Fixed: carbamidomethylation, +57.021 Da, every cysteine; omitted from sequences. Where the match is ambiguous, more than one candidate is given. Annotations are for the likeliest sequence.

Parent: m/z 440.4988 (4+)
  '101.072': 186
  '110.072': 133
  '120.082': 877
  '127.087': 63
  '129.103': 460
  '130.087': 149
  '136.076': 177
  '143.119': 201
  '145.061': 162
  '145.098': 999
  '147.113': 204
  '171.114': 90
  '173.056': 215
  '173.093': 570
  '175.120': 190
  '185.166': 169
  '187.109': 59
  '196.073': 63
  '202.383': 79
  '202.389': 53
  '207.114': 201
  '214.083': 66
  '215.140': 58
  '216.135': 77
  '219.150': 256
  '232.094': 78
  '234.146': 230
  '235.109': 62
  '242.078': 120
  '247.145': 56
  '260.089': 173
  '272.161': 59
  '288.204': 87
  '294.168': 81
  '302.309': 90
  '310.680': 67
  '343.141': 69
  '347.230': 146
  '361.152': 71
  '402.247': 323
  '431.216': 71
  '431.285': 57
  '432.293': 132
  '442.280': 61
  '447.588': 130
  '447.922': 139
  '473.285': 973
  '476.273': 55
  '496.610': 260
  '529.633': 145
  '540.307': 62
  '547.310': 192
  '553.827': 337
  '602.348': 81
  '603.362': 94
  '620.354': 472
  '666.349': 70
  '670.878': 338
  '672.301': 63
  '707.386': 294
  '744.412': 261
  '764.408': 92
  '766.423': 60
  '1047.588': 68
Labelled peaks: 147.113 y1 | 234.146 y2 | 347.230 y3 | 476.273 y4 | 547.310 y5 | 1047.588 y10 | 602.348 y11^2 | 670.878 y12^2 | 447.588 y12^3 | 744.412 y13^2 | 496.610 y13^3 | 529.633 y14^3 | 173.093 b2 | 272.161 b3 | 129.103 y1-H2O | 130.087 y1-NH3 | 216.135 y2-H2O | 145.098 a2 | 143.119 int(AV-CO) | 171.114 int(AV) | 219.150 int(VF-CO) | 247.145 int(VF) | 294.168 int(HR) | 540.307 int(VFHR) | 110.072 H immonium | 120.082 F immonium | 447.922 y12^3 iso1
Putative peptide: TAVFHRPGAFKAELSK
Probability: 99%
Theoretical neutral mass: 1757.9577 Da
Precursor mass error: +4.8 ppm
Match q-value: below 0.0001
Species: Bos taurus
Observed mass: 1757.966 Da

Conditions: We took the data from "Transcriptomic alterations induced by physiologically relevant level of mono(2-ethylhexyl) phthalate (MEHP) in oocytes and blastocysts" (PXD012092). The sample derives from Bos taurus. Experimental condition: material: in vitro matured oocytes (pool of 200). The sample was digested using trypsin. Measured on Q Exactive.